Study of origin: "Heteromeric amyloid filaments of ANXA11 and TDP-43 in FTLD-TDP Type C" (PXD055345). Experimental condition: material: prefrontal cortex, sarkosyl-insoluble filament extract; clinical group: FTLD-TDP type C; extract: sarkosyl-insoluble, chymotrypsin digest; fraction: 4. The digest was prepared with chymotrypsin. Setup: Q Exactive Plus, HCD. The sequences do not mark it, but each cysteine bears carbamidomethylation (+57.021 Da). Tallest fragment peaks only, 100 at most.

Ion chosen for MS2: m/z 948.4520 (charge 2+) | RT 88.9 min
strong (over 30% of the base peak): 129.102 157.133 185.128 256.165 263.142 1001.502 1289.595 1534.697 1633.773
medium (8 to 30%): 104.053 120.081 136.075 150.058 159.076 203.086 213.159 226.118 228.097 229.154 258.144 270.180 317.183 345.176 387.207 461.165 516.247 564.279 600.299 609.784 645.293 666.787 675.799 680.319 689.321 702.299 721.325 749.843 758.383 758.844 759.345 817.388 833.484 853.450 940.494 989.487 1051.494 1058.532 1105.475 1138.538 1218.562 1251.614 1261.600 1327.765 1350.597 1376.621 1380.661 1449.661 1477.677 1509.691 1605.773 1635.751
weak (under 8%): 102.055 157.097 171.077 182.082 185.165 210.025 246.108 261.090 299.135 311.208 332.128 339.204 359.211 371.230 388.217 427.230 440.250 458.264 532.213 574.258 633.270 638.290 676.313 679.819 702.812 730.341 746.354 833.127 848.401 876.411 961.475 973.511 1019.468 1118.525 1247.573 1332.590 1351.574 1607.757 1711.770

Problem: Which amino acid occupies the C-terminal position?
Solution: Methionine, M.

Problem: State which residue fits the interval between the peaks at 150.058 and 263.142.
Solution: Gap 113.084: leucine or isoleucine (L/I), residue mass 113.084.

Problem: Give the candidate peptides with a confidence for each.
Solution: AIAMEEISRGCASTGVIM
Match confidence: 0.99
Also possible: nothing close

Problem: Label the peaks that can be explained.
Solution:
* 102.055 = Imm-E
* 104.053 = Imm-M
* 129.102 = int(GV-CO)
* 150.058 = y1+
* 157.097 = int(GV)
* 157.133 = a2+
* 159.076 = int(AS)
* 185.128 = b2+
* 185.165 = int(VI-CO)
* 203.086 = int(AM)
* 213.159 = int(VI)
* 228.097 = int(STG-H2O)
* 246.108 = int(STG)
* 256.165 = b3+
* 258.144 = int(TGV)
* 261.090 = int(ME)
* 263.142 = y2+
* 270.180 = int(GVI)
* 332.128 = int(AME)
* 345.176 = int(STGV)
* 359.211 = a4+
* 371.230 = int(TGVI)
* 387.207 = b4+
* 516.247 = b5+
* 609.784 = b11++
* 645.293 = b6+
* 679.819 = b13-H2O++
* 680.319 = b13-H2O++ 13C
* 730.341 = b14-H2O++
* 746.354 = y14-H2O++
* 758.383 = b7+
* 758.844 = b15-H2O++
* 759.345 = b15-NH3++
* 817.388 = b16++
* 973.511 = a9+
* 1001.502 = b9+
* 1051.494 = y10+
* 1058.532 = b10+
* 1138.538 = y11+
* 1218.562 = b11+
* 1251.614 = y12+
* 1261.600 = a12+
* 1289.595 = b12+
* 1376.621 = b13+
* 1380.661 = y13+
* 1477.677 = b14+
* 1509.691 = y14+
* 1534.697 = b15+
* 1605.773 = a16+
* 1633.773 = b16+
* 1711.770 = y16+

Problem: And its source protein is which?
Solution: Short-chain specific acyl-CoA dehydrogenase, mitochondrial (ACADS, P16219), residues 99 to 116.

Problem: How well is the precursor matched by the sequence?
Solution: Theory gives m/z 948.4548; the error is then -3.0 ppm.

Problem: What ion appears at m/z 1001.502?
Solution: The peak at m/z 1001.502 is b9+: the first 9 residues (AIAMEEISR), charge 1+.

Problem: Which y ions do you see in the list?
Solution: y1, y2, y10, y11, y12, y13, y14 and y16.